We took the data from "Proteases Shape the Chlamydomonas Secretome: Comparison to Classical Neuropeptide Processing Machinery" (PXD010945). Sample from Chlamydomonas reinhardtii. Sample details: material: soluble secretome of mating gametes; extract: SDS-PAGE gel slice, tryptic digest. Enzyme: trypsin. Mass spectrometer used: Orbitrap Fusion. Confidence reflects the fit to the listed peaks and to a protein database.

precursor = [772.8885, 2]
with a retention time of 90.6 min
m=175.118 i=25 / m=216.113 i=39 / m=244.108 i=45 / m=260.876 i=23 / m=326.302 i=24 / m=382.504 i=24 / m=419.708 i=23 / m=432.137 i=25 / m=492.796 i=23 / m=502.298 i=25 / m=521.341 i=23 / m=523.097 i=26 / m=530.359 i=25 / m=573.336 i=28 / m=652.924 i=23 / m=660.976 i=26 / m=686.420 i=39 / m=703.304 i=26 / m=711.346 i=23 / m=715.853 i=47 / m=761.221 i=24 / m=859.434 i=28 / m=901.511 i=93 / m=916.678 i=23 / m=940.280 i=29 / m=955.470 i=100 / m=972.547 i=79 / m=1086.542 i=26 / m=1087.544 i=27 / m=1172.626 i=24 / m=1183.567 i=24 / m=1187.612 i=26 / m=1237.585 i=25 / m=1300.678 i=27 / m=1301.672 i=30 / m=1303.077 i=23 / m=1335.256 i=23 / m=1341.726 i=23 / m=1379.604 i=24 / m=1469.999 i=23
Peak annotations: 502.298 -> y5+, 573.336 -> y6+ +A, 686.420 -> y7+ +L, 901.511 -> y9+ +SQ, 972.547 -> y10+ +A, 1172.626 -> y12+ +EA, 1301.672 -> y13+ +E, 244.108 -> b2+ +GW, 216.113 -> a2+
Ranking:
1. GWEEAASQLAGQAVK (99%)
Calculated mass: 1543.7631 Da; Error: -0.4 ppm; Backbone bonds with an ion: 7 of 14; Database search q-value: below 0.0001; Protein match: Uncharacterized protein (CHLRE_10g431850v5, A0A2K3D9X6)